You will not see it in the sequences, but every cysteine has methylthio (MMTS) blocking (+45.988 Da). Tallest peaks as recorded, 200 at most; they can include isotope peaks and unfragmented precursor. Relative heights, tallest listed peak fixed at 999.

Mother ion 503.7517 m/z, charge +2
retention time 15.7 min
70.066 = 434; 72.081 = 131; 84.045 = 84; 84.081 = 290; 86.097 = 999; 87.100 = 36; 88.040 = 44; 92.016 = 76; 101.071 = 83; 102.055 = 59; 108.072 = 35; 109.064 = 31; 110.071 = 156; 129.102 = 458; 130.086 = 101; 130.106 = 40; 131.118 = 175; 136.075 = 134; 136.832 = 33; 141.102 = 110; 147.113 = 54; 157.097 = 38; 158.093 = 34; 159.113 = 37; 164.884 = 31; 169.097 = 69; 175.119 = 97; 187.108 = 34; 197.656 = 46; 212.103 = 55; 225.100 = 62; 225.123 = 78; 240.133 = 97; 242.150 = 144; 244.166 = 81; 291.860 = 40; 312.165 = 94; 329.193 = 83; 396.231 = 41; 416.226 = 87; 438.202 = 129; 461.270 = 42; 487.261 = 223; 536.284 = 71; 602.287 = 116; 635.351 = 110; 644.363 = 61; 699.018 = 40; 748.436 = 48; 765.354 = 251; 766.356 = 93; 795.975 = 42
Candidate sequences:
- IQYDASPGR (confidence 99%)
Chemical formula: C43H67N13O15
Calculated mass: 1005.4880 Da
Error: +0.9 ppm
Explained intensity: 54%
Backbone bonds with an ion: 6 of 8
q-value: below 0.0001
Protein match: Flavin reductase (NADPH) (LOC103508417, A0A3Q0IRD8)
Position in protein: 79-87
Measured neutral mass: 1005.489 Da
Stretches of unproven order: I1-Q2, P7-G8
Peaks accounted for:
mz,ion
175.12,y(1)
329.19,y(3)
416.23,y(4)
487.26,y(5)
602.29,y(6)
765.35,y(7)
242.15,b(2)
158.09,y(1)-NH3
312.17,y(3)-NH3
438.20,y(8)-H2O 2+
225.12,b(2)-NH3
70.07,imm. P
84.05,imm. Q-NH3
86.10,imm. L/I
88.04,imm. D
101.07,imm. Q
136.08,imm. Y
87.10,imm. L/I isotope
766.36,y(7) isotope

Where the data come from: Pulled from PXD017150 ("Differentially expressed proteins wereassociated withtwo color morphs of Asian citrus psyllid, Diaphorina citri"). The sample comes from Diaphorina citri. Protein digestion was performed with trypsin. Mass spectrometer used: Q Exactive.